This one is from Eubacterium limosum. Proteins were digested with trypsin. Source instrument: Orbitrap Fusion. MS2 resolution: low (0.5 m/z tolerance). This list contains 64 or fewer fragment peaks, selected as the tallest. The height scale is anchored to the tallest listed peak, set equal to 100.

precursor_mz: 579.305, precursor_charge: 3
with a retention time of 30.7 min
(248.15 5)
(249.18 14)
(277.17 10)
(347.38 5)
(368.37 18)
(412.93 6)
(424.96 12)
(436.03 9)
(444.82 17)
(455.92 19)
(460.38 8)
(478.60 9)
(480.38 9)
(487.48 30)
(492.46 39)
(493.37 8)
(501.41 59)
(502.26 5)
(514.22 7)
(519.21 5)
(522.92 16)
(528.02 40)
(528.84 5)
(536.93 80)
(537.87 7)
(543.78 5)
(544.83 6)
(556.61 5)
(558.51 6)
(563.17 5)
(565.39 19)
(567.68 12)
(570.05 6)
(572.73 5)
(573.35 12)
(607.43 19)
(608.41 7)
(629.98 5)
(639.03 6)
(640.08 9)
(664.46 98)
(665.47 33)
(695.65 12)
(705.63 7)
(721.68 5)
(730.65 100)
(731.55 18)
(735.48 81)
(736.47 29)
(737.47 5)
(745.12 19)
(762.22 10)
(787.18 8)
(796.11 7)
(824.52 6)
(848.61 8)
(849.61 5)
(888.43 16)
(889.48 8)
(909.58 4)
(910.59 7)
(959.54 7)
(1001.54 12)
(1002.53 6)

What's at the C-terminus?
K (lysine).

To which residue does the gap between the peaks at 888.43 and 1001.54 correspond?
The spacing of 113.11 matches leucine or isoleucine (L/I), whose residue mass is 113.08.

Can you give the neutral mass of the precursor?
The calculation (m/z − 1.00728) × 3 returns 1734.893 Da.

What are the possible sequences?
YLSGHNDTLAGFLVTK [0.99]

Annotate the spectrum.
248.15 y2 | 249.18 a2 | 277.17 b2 | 347.38 y3 | 368.37 y7(2+) | 424.96 y8(2+) | 444.82 b8(2+) | 460.38 y4 | 487.48 y14(3+) | 492.46 b9-H2O(2+) | 501.41 b9(2+) | 528.02 b10-H2O(2+) | 536.93 b10(2+) | 565.39 b11(2+) | 573.35 prec-H2O(3+) | 607.43 y5 | 608.41 y5 13C | 639.03 b12(2+) | 664.46 y6 | 665.47 y6 13C | 695.65 b13(2+) | 730.65 y14(2+) | 735.48 y7 | 736.47 y7 13C | 745.12 b14(2+) | 787.18 y15(2+) | 848.61 y8 | 849.61 y8 13C | 888.43 b8 | 889.48 b8 13C | 1001.54 b9 | 1002.53 b9 13C